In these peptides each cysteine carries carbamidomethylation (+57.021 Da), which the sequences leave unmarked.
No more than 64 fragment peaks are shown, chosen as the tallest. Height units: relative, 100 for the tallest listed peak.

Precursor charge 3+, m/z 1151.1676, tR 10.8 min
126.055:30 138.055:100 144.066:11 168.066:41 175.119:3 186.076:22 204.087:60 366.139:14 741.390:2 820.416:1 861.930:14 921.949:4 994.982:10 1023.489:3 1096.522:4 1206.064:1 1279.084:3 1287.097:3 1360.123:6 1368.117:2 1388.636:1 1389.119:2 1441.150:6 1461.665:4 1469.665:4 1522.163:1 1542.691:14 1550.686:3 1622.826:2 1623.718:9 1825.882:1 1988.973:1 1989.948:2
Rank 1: unknown
Neutral mass: 3450.481 Da

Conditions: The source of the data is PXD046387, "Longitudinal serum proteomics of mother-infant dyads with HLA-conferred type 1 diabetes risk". The sample was obtained from Homo sapiens. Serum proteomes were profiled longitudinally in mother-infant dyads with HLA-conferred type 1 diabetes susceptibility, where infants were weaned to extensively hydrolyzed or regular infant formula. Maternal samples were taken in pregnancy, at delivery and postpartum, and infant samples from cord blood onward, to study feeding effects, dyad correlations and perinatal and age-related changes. Proteins were cut into peptides with trypsin. These are HCD spectra acquired on Q Exactive HF.